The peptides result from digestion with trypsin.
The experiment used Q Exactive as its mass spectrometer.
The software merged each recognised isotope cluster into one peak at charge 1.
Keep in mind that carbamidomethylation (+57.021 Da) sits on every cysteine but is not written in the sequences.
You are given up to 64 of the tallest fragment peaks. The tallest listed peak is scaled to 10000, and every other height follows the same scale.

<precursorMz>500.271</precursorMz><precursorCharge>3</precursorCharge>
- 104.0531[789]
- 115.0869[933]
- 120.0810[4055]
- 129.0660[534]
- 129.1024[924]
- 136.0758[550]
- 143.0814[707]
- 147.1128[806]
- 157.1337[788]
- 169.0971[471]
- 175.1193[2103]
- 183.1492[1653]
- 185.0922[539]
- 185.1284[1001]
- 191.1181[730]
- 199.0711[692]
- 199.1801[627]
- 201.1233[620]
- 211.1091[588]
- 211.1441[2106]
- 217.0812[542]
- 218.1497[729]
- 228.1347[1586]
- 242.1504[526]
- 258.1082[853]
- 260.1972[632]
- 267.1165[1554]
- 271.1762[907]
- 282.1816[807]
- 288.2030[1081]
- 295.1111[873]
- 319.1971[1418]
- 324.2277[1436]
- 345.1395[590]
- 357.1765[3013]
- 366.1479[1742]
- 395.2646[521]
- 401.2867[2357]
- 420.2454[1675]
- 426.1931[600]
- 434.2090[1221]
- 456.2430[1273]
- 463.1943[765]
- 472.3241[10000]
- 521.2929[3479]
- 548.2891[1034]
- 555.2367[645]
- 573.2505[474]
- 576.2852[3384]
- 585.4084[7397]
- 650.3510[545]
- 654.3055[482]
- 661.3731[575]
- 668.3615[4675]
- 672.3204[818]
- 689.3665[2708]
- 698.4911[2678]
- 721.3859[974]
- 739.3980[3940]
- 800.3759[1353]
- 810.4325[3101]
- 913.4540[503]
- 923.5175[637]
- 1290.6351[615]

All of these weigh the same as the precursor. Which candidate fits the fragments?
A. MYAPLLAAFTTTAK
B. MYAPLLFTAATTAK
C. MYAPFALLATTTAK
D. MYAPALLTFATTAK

MYAPLLAAFTTTAK (A).

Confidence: very high, 99%
Explained peaks:
147.1128: y1
218.1497: y2
319.1971: y3
420.2454: y4
521.2929: y5
668.3615: y6
739.3980: y7
810.4325: y8
923.5175: y9
295.1111: b2
366.1479: b3
576.2852: b5
689.3665: b6
129.1024: y1-18
201.1233: y2-17
650.3510: y6-18
721.3859: y7-18
267.1165: a2
548.2891: a5
661.3731: a6
282.1816: internal APL
324.2277: internal PLL
395.2646: internal APLL
104.0531: imm M
120.0810: imm F
136.0758: imm Y